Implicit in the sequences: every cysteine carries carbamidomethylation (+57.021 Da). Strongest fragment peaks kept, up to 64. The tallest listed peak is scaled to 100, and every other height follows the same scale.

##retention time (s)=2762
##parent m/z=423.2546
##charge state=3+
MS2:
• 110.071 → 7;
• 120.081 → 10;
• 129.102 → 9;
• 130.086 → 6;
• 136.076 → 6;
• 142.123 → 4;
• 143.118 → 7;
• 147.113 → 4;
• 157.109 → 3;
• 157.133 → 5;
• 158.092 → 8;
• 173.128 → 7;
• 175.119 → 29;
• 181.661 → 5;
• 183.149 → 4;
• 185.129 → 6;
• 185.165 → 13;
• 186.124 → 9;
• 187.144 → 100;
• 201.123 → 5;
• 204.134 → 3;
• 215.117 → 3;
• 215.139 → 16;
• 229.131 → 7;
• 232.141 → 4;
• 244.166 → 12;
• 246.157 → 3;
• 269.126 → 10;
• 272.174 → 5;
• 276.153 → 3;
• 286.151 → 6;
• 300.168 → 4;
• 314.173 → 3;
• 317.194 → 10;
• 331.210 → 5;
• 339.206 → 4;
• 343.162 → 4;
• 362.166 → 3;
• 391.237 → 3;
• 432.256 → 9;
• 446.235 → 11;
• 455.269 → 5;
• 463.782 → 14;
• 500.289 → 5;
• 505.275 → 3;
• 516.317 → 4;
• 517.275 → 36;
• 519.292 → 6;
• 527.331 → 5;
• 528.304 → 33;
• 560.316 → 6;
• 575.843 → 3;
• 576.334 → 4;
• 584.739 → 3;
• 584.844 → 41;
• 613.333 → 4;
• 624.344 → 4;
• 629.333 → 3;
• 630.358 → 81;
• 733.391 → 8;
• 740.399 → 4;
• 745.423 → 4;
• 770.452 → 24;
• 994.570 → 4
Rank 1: VLERPIQTVGR
Est. probability: 99%
Other possibilities: none found
Elemental formula: C55H98N18O16
Calculated mass: 1266.7408 Da
Bonds covered: 9 of 10
Protein match: Small ribosomal subunit protein uS9 (rpsI, P9WH25)
Position in protein: 22-32
Neutral mass: 1266.742 Da
Specificity: one end was not made by the enzyme
Residues the ladder does not order: P5-I6
Ions assigned: 157.109 y1-H2O | 158.092 y1-NH3 | 175.119 y1 | 185.165 a2 | 215.117 y2-NH3 | 232.141 y2 | 331.210 y3 | 339.206 internal PIQ | 432.256 y4 | 455.269 y8-NH3²⁺ | 463.782 y8²⁺ | 528.304 y9²⁺ | 560.316 y5 | 575.843 y10-H2O²⁺ | 576.334 y10-NH3²⁺ | 584.844 y10²⁺ | 770.452 y7

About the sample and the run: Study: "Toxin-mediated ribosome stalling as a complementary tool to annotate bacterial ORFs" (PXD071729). The material is from Mycobacterium tuberculosis H37Rv. Protease used: trypsin. The mass spectrometer was Orbitrap Eclipse.